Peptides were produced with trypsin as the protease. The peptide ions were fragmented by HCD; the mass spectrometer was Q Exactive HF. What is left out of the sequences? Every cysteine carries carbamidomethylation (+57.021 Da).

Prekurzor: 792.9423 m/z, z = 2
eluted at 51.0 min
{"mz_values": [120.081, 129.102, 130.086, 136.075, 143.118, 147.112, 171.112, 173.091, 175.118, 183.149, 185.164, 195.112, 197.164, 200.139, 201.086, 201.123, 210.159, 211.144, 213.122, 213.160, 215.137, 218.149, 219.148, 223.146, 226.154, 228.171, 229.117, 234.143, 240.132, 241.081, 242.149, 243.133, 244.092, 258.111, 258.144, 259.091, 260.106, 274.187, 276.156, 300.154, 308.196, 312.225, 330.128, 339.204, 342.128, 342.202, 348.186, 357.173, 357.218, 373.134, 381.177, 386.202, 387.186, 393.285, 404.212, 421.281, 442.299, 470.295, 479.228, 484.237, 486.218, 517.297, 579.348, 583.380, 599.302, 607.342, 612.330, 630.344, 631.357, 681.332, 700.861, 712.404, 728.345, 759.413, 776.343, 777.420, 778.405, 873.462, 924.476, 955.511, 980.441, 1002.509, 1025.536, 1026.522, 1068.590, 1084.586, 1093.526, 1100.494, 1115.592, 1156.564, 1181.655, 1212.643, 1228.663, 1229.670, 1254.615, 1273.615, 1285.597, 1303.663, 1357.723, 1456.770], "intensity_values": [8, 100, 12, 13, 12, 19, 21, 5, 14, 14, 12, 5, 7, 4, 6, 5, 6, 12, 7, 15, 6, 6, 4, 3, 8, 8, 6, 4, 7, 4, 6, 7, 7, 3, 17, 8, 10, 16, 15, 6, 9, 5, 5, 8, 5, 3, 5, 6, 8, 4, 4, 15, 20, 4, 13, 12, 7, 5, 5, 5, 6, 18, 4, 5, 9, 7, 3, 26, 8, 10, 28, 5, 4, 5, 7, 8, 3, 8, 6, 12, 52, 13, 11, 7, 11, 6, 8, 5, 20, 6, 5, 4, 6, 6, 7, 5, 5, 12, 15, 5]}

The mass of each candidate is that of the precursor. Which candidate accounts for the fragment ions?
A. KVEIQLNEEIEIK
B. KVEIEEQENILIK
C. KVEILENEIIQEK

Choose C, KVEILENEIIQEK. Matched b and y ions per candidate: 9 for A, 8 for B and 18 for C.

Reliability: 0.99
Fragment matches: y1 = 147.11 | y2 = 276.16 | y3 = 404.21 | y4 = 517.30 | y6 = 759.41 | y7 = 873.46 | y8 = 1002.51 | y9 = 1115.59 | y10 = 1228.66 | y11 = 1357.72 | y12 = 1456.77 | b2 = 228.17 | b3 = 357.22 | b4 = 470.30 | b5 = 583.38 | b8 = 955.51 | b9 = 1068.59 | b10 = 1181.66 | y1-H2O = 129.10 | y1-NH3 = 130.09 | y2-H2O = 258.14 | y3-H2O = 386.20 | y3-NH3 = 387.19 | b2-H2O = 210.16 | b2-NH3 = 211.14 | b3-H2O = 339.20 | a4 = 442.30 | internal-VEI = 342.20 | internal-ENE = 373.13 | internal-LENE = 486.22 | y10 iso1 = 1229.67